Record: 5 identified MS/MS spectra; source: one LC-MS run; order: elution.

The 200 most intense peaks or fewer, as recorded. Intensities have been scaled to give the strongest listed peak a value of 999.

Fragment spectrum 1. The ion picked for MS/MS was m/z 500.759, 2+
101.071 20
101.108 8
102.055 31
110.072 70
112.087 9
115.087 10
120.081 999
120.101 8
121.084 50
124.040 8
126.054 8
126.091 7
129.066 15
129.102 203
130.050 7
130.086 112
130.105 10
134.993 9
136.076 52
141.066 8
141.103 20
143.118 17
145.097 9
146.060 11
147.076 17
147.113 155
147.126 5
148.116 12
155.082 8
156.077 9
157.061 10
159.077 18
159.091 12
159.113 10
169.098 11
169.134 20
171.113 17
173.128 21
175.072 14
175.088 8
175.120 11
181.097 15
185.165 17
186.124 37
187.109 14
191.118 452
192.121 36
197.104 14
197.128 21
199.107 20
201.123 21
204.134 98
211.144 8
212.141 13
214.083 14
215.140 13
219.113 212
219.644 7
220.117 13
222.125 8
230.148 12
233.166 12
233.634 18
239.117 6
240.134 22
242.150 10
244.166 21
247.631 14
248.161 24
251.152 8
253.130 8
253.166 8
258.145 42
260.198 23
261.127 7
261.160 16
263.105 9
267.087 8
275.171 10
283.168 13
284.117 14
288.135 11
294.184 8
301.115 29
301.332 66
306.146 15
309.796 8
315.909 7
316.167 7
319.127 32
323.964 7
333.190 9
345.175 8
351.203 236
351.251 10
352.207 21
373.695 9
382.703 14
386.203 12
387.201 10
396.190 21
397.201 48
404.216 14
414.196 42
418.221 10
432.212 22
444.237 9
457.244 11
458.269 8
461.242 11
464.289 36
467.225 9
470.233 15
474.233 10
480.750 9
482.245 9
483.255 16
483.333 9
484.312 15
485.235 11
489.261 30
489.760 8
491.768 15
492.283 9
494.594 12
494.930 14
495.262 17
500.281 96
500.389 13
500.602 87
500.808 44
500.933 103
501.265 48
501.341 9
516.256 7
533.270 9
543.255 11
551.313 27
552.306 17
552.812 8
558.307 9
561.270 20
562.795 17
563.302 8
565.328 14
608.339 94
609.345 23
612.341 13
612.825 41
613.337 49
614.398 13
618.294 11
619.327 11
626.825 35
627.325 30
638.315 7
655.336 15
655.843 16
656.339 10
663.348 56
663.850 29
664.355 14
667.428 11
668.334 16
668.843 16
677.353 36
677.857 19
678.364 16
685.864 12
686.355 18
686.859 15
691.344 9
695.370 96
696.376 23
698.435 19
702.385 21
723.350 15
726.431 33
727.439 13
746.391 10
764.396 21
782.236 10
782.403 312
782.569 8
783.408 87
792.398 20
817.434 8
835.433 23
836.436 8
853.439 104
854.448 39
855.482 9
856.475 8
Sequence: FASSGSIFGK
Confidence: 99%
Next best: nothing close
Monoisotopic mass: 999.5025 Da
Matched intensity: 61%
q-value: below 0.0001
Identified fragments: 147.113 -> y1 | 204.134 -> y2 | 351.203 -> y3 | 464.289 -> y4 | 551.313 -> y5 | 608.339 -> y6 | 695.370 -> y7 | 782.403 -> y8 | 853.439 -> y9 | 219.113 -> b2 | 306.146 -> b3 | 129.102 -> y1-H2O | 130.086 -> y1-NH3 | 186.124 -> y2-H2O | 187.109 -> y2-NH3 | 333.190 -> y3-H2O | 677.353 -> y7-H2O | 764.396 -> y8-H2O | 382.703 -> y8-H2O^2+ | 835.433 -> y9-H2O | 418.221 -> y9-H2O^2+ | 288.135 -> b3-H2O | 191.118 -> a2 | 141.066 -> int(AS-H2O) | 147.076 -> int(SS-CO) | 157.061 -> int(SS-H2O) | 159.077 -> int(AS) | 173.128 -> int(SI-CO) | 175.072 -> int(SS) | 201.123 -> int(SI) | 233.166 -> int(IF-CO) | 240.134 -> int(GSI-H2O) | 258.145 -> int(GSI) | 261.160 -> int(IF) | 319.127 -> int(SSGS) | 345.175 -> int(SGSI) | 101.108 -> K immonium | 120.081 -> F immonium | 121.084 -> F immonium isotope | 130.105 -> y1-H2O isotope | 148.116 -> y1 isotope | 192.121 -> a2 isotope | 220.117 -> b2 isotope | 352.207 -> y3 isotope | 609.345 -> y6 isotope | 696.376 -> y7 isotope | 783.408 -> y8 isotope | 836.436 -> y9-H2O isotope | 854.448 -> y9 isotope

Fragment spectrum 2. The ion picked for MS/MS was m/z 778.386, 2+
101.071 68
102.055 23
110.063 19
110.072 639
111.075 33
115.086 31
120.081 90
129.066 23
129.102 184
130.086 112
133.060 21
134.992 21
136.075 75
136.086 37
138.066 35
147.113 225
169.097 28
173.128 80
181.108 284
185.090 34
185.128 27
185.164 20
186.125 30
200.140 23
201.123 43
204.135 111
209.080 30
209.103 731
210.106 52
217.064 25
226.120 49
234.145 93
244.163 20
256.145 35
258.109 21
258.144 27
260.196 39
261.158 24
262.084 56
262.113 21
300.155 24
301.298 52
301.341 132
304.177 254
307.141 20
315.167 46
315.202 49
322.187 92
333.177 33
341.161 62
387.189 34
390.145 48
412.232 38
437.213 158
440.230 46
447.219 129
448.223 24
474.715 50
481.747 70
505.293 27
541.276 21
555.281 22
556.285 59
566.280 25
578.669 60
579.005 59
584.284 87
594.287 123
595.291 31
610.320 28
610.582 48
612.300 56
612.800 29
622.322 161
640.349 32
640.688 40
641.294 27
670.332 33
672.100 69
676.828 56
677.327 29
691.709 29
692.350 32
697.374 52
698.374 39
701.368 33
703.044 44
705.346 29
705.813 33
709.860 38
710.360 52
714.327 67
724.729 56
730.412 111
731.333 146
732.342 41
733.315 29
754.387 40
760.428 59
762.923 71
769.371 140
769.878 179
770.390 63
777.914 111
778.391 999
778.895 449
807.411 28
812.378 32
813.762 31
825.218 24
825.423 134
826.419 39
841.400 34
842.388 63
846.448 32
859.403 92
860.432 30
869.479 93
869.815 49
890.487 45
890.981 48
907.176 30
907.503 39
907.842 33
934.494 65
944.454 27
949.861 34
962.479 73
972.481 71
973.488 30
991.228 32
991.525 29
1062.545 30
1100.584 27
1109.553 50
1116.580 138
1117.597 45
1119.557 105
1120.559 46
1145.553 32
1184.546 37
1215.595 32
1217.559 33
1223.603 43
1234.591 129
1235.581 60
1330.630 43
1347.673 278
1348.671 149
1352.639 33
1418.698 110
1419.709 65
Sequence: HALDFIQHFNEGK
Confidence: 99%
Next best: nothing close
Monoisotopic mass: 1554.7579 Da
Matched intensity: 66%
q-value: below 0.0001
Identified fragments: 147.113 -> y1 | 204.135 -> y2 | 333.177 -> y3 | 447.219 -> y4 | 594.287 -> y5 | 859.403 -> y7 | 972.481 -> y8 | 1119.557 -> y9 | 1234.591 -> y10 | 1347.673 -> y11 | 1418.698 -> y12 | 709.860 -> y12^2+ | 209.103 -> b2 | 322.187 -> b3 | 437.213 -> b4 | 584.284 -> b5 | 697.374 -> b6 | 825.423 -> b7 | 962.479 -> b8 | 481.747 -> b8^2+ | 1109.553 -> b9 | 555.281 -> b9^2+ | 1223.603 -> b10 | 612.300 -> b10^2+ | 1352.639 -> b11 | 676.828 -> b11^2+ | 129.102 -> y1-H2O | 130.086 -> y1-NH3 | 186.125 -> y2-H2O | 315.167 -> y3-H2O | 714.327 -> y6-NH3 | 841.400 -> y7-H2O | 842.388 -> y7-NH3 | 1217.559 -> y10-NH3 | 1330.630 -> y11-NH3 | 304.177 -> b3-H2O | 566.280 -> b5-H2O | 807.411 -> b7-H2O | 181.108 -> a2 | 556.285 -> a5 | 934.494 -> a8 | 769.371 -> precursor-H2O^2+ | 769.878 -> precursor-NH3^2+ | 778.391 -> precursor^2+ | 185.128 -> int(AL) | 261.158 -> int(FI) | 300.155 -> int(ALD) | 101.071 -> Q immonium | 102.055 -> E immonium | 110.072 -> H immonium | 120.081 -> F immonium | 111.075 -> H immonium isotope | 210.106 -> b2 isotope | 448.223 -> y4 isotope | 595.291 -> y5 isotope | 612.800 -> b10^2+ isotope | 677.327 -> b11^2+ isotope | 698.374 -> b6 isotope | 710.360 -> y12^2+ isotope | 778.895 -> precursor^2+ isotope | 973.488 -> y8 isotope | 1120.559 -> y9 isotope | 1348.671 -> y11 isotope | 1419.709 -> y12 isotope

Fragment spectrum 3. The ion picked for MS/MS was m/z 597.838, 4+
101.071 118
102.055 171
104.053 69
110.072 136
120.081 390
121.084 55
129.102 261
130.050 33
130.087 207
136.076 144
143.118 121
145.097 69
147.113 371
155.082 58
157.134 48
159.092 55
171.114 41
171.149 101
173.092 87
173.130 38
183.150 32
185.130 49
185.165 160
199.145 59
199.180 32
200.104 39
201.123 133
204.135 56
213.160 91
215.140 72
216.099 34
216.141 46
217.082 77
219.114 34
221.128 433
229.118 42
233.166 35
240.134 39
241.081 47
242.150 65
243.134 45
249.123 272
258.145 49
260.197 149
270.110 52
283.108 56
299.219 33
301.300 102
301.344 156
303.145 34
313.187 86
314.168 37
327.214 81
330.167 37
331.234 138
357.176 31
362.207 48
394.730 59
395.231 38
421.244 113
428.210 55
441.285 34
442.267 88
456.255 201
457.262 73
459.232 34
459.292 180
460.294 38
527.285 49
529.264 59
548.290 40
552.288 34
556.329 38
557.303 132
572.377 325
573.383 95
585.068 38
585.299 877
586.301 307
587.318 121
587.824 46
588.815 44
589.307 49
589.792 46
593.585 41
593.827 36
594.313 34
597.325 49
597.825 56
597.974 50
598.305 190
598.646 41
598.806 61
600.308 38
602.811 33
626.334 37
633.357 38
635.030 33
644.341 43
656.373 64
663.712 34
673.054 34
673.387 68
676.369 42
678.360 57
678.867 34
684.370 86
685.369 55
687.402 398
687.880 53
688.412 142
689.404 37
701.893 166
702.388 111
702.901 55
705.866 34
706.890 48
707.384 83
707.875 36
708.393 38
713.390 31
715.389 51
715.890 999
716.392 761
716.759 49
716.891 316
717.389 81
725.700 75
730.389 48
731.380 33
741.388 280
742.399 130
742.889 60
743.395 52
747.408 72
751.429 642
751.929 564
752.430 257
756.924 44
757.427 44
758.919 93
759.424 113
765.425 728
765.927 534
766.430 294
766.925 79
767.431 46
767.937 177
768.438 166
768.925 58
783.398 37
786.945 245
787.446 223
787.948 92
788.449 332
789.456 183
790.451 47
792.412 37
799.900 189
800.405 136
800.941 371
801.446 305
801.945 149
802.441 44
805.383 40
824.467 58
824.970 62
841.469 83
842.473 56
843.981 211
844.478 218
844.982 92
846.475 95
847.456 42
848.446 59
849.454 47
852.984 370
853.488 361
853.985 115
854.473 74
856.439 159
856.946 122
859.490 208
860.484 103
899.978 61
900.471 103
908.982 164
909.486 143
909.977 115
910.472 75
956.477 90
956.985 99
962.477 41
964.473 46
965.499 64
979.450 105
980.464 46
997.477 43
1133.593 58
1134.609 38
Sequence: RGIEEVGIYRISGVATDIQALK
Confidence: 99%
Next best: nothing close
Monoisotopic mass: 2387.3173 Da
Matched intensity: 61%
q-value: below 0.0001
Identified fragments: 147.113 -> y1 | 260.197 -> y2 | 331.234 -> y3 | 459.292 -> y4 | 572.377 -> y5 | 687.402 -> y6 | 788.449 -> y7 | 394.730 -> y7^2+ | 859.490 -> y8 | 767.937 -> y14^2+ | 824.467 -> y15^2+ | 852.984 -> y16^2+ | 327.214 -> b3 | 456.255 -> b4 | 585.299 -> b5 | 684.370 -> b6 | 741.388 -> b7 | 854.473 -> b8 | 587.318 -> b10^2+ | 715.890 -> b13^2+ | 765.425 -> b14^2+ | 800.941 -> b15^2+ | 908.982 -> b17^2+ | 129.102 -> y1-H2O | 130.087 -> y1-NH3 | 441.285 -> y4-H2O | 442.267 -> y4-NH3 | 841.469 -> y8-H2O | 421.244 -> y8-H2O^2+ | 759.424 -> y14-NH3^2+ | 843.981 -> y16-H2O^2+ | 706.890 -> b13-H2O^2+ | 707.384 -> b13-NH3^2+ | 899.978 -> b17-H2O^2+ | 900.471 -> b17-NH3^2+ | 299.219 -> a3 | 557.303 -> a5 | 656.373 -> a6 | 713.390 -> a7 | 593.585 -> precursor-NH3^4+ | 143.118 -> int(GI-CO) | 145.097 -> int(AT-CO) | 155.082 -> int(AT-H2O) | 157.134 -> int(AL-CO) | 171.114 -> int(GI) | 173.092 -> int(AT) | 173.130 -> int(IS-CO) | 185.130 -> int(AL) | 200.104 -> int(QA) | 201.123 -> int(IS) | 215.140 -> int(IE-CO) | 217.082 -> int(TD) | 229.118 -> int(EV) | 240.134 -> int(ISG-H2O) | 242.150 -> int(IQ) | 243.134 -> int(IE) | 258.145 -> int(ISG) | 313.187 -> int(IQA) | 330.167 -> int(TDI) | 357.176 -> int(DIQ) | 428.210 -> int(DIQA) | 101.071 -> Q immonium | 102.055 -> E immonium | 136.076 -> Y immonium | 395.231 -> y7^2+ isotope | 457.262 -> b4 isotope | 460.294 -> y4 isotope | 573.383 -> y5 isotope | 586.301 -> b5 isotope | 587.824 -> b10^2+ isotope | 685.369 -> b6 isotope | 688.412 -> y6 isotope | 716.392 -> b13^2+ isotope | 716.891 -> b13^2+ 2nd isotope | 717.389 -> b13^2+ 3rd isotope | 765.927 -> b14^2+ isotope | 766.430 -> b14^2+ 2nd isotope | 766.925 -> b14^2+ 3rd isotope | 768.438 -> y14^2+ isotope | 789.456 -> y7 isotope | 801.446 -> b15^2+ isotope | 801.945 -> b15^2+ 2nd isotope | 802.441 -> b15^2+ 3rd isotope | 824.970 -> y15^2+ isotope | 842.473 -> y8-H2O isotope | 844.478 -> y16-H2O^2+ isotope | 844.982 -> y16-H2O^2+ 2nd isotope | 853.488 -> y16^2+ isotope | 853.985 -> y16^2+ 2nd isotope | 909.486 -> b17^2+ isotope

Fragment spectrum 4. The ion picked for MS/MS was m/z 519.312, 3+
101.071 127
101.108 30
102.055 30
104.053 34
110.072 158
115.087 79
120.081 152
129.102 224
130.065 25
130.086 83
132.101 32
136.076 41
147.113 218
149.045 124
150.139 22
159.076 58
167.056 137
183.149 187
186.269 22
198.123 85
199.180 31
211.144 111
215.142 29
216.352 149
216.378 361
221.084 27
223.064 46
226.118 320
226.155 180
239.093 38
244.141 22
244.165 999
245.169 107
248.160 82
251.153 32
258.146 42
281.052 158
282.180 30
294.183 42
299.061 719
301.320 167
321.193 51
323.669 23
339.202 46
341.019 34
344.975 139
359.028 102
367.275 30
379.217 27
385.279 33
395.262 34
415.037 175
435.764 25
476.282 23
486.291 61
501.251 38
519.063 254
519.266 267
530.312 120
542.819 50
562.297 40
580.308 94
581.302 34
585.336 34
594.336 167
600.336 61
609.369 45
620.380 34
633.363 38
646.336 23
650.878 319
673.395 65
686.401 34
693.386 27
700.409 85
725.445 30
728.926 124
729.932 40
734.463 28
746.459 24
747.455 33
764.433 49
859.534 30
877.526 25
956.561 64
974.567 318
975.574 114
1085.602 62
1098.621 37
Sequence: LPQPLAIHTLLDPK
Confidence: 99%
Next best: nothing close
Monoisotopic mass: 1554.9134 Da
Matched intensity: 31%
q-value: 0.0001
Identified fragments: 147.113 -> y1 | 244.165 -> y2 | 686.401 -> y6 | 609.369 -> y11^2+ | 673.395 -> y12^2+ | 211.144 -> b2 | 339.202 -> b3 | 620.380 -> b6 | 435.764 -> b8^2+ | 486.291 -> b9^2+ | 129.102 -> y1-H2O | 130.086 -> y1-NH3 | 226.155 -> y2-H2O | 321.193 -> b3-H2O | 183.149 -> a2 | 282.180 -> int(PLA) | 395.262 -> int(PLAI) | 101.071 -> Q immonium | 101.108 -> K immonium | 110.072 -> H immonium | 245.169 -> y2 isotope

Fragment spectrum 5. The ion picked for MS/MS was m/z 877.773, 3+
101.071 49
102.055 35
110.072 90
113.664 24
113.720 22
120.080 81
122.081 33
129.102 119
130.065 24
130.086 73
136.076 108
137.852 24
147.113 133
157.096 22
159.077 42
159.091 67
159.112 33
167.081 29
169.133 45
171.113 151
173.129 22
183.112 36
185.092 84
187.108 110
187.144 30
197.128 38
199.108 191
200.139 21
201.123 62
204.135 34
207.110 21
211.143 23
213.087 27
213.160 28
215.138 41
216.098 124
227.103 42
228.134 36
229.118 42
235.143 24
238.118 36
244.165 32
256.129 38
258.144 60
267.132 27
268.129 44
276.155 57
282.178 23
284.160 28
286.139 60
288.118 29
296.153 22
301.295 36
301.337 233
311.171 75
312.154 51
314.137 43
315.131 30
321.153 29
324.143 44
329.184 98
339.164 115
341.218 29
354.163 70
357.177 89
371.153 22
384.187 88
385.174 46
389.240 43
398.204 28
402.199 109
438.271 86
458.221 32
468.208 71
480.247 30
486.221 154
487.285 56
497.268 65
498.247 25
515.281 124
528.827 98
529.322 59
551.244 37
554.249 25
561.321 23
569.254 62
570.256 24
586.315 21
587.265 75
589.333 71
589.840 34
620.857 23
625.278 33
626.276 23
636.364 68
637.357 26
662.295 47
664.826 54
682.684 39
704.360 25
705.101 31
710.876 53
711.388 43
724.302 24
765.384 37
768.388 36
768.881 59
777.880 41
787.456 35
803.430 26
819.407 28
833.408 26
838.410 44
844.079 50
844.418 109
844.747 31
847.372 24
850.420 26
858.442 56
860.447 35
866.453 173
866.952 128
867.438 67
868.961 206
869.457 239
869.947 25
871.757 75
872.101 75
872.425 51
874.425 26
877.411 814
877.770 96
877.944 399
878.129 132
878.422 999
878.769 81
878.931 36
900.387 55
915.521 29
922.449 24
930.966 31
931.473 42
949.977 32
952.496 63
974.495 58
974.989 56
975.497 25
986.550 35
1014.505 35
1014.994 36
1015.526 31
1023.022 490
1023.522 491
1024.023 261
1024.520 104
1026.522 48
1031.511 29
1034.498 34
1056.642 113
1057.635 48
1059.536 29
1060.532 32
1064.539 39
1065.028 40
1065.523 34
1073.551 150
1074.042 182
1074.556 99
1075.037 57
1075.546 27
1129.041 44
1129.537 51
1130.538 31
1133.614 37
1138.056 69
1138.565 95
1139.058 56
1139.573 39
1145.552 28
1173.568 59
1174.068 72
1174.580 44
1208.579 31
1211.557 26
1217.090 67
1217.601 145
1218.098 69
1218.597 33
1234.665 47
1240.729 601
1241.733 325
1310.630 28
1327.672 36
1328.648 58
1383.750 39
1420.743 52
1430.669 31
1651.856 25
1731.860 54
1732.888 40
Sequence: TPSAETPSEPVDWTFAQRELLEK
Confidence: 99%
Next best: nothing close
Monoisotopic mass: 2630.2864 Da
Matched intensity: 38%
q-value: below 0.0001
Identified fragments: 147.113 -> y1 | 276.155 -> y2 | 389.240 -> y3 | 787.456 -> y6 | 915.521 -> y7 | 986.550 -> y8 | 1133.614 -> y9 | 1234.665 -> y10 | 1420.743 -> y11 | 710.876 -> y11^2+ | 768.388 -> y12^2+ | 866.453 -> y14^2+ | 930.966 -> y15^2+ | 974.495 -> y16^2+ | 1023.022 -> y17^2+ | 1073.551 -> y18^2+ | 1138.056 -> y19^2+ | 1173.568 -> y20^2+ | 1217.090 -> y21^2+ | 844.079 -> y22^3+ | 199.108 -> b2 | 286.139 -> b3 | 357.177 -> b4 | 486.221 -> b5 | 587.265 -> b6 | 900.387 -> b9 | 1211.557 -> b12 | 129.102 -> y1-H2O | 130.086 -> y1-NH3 | 130.065 -> y2-NH3^2+ | 922.449 -> y15-NH3^2+ | 1014.505 -> y17-NH3^2+ | 1064.539 -> y18-H2O^2+ | 1129.041 -> y19-H2O^2+ | 1208.579 -> y21-NH3^2+ | 268.129 -> b3-H2O | 339.164 -> b4-H2O | 468.208 -> b5-H2O | 569.254 -> b6-H2O | 171.113 -> a2 | 258.144 -> a3 | 458.221 -> a5 | 871.757 -> precursor-H2O^3+ | 877.770 -> precursor^3+ | 238.118 -> int(PSA-H2O) | 256.129 -> int(PSA) | 288.118 -> int(SAE) | 312.154 -> int(PVD) | 625.278 -> int(PSEPVD) | 101.071 -> Q immonium | 102.055 -> E immonium | 120.080 -> F immonium | 159.091 -> W immonium | 570.256 -> b6-H2O isotope | 626.276 -> int(PSEPVD) isotope | 844.418 -> y22^3+ isotope | 844.747 -> y22^3+ 2nd isotope | 866.952 -> y14^2+ isotope | 931.473 -> y15^2+ isotope | 974.989 -> y16^2+ isotope | 975.497 -> y16^2+ 2nd isotope | 1023.522 -> y17^2+ isotope | 1024.023 -> y17^2+ 2nd isotope | 1024.520 -> y17^2+ 3rd isotope | 1129.537 -> y19-H2O^2+ isotope | 1138.565 -> y19^2+ isotope | 1139.058 -> y19^2+ 2nd isotope | 1174.068 -> y20^2+ isotope | 1174.580 -> y20^2+ 2nd isotope | 1217.601 -> y21^2+ isotope | 1218.098 -> y21^2+ 2nd isotope | 1218.597 -> y21^2+ 3rd isotope
Probably co-isolated: SVSQLPSPPLLPTPPPK (2+, m/z 878.01): 187.108 -> b2 | 244.165 -> y2 | 341.218 -> y3 | 402.199 -> b4 | 438.271 -> y4 | 515.281 -> b5 | 636.364 -> y6 | 1056.642 -> y10 | 1240.729 -> y12

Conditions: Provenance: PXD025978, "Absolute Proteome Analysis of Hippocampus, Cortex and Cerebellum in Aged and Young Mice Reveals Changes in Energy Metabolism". The sample is from Mus musculus. Recorded for this sample: strain: C57BL/10J; extract: SDS lysate, MED FASP LysC and trypsin digest. Proteins were proteolysed with trypsin. Acquisition details: instrument Q Exactive HF, fragmentation HCD.